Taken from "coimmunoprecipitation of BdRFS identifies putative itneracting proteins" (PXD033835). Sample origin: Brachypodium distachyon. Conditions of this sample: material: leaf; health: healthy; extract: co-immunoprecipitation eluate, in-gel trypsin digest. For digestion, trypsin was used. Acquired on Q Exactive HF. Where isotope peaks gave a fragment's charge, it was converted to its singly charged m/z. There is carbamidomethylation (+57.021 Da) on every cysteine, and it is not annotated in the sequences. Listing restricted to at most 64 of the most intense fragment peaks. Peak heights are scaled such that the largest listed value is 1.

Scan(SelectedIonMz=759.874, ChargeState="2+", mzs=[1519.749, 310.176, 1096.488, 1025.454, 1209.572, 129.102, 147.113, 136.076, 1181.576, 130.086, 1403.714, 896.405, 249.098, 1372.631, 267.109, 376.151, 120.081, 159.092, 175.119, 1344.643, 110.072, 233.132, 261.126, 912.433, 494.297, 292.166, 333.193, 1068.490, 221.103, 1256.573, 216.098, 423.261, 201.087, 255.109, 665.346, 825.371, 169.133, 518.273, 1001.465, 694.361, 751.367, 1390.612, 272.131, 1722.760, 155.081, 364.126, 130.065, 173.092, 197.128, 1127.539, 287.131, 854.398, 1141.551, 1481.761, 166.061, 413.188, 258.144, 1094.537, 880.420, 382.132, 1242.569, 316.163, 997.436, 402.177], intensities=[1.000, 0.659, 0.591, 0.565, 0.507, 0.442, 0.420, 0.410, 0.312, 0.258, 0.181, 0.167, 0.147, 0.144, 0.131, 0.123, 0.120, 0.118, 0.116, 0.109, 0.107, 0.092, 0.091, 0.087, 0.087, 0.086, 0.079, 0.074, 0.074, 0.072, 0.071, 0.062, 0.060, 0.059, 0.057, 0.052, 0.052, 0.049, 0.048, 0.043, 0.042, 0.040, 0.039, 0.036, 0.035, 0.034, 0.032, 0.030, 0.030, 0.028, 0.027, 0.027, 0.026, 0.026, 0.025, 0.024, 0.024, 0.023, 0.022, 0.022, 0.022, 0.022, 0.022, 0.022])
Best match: DRFVFCAEAIYK
Reliability: confident
Modifications: only the fixed ones
Bonds covered: 10 of 11
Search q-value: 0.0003
Neutral mass: 1517.733 Da
Order taken from the database: F3-V4
Peak annotations:
ion	m/z
y1	147.11
y2	310.18
y3	423.26
y4	494.30
y7	854.40
y8	1001.47
y11	1403.71
b2	272.13
b4	518.27
b5	665.35
b6	825.37
b6(2+)	413.19
b7	896.41
b8	1025.45
b9	1096.49
b10	1209.57
b11	1372.63
y1-H2O	129.10
y1-NH3	130.09
y2-H2O	292.17
b2-NH3	255.11
b3-NH3	402.18
a9	1068.49
a10	1181.58
a11	1344.64
prec-NH3(2+)	751.37
int. AE-CO	173.09
int. AE	201.09
immonium F	120.08
immonium Y	136.08